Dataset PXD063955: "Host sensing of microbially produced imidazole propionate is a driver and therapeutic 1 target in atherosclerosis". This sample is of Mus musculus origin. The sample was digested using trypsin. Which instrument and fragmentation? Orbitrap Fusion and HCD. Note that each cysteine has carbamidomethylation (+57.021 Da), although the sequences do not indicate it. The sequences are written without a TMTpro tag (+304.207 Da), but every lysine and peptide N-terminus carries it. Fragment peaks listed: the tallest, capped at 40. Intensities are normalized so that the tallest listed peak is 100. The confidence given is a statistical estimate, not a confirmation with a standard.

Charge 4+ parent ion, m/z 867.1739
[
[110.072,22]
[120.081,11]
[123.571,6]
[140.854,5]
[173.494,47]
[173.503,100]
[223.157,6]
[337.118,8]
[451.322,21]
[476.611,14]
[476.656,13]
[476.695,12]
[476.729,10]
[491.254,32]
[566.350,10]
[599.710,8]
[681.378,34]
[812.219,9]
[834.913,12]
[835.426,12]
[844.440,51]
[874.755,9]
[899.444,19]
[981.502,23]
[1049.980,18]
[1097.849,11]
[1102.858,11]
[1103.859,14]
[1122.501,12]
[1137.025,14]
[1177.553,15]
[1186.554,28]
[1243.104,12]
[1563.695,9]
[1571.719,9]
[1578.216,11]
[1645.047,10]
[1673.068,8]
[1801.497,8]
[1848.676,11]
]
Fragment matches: {"imm H": 110.072, "y1": 451.322, "y5^2+": 491.254, "y2": 566.350, "y3": 681.378, "y4": 844.440, "b20^3+": 874.755, "b12^2+": 899.444, "y5": 981.502, "b9": 1122.501, "b17^2+": 1137.025, "b18-18^2+": 1177.553, "b18^2+": 1186.554, "b19^2+": 1243.104}
First choice: DEATDGGGDNKEGEDSSVIHYDDK
Probability correct: 0.90
Modifications: only the fixed ones | Molecular formula: C126[13C]21H228N32[15N]6O57 | Intensity explained: 43% | Bonds covered: 9 of 23 | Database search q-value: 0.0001 | Protein's organism: Mus musculus | Precursor neutral mass: 3464.666 Da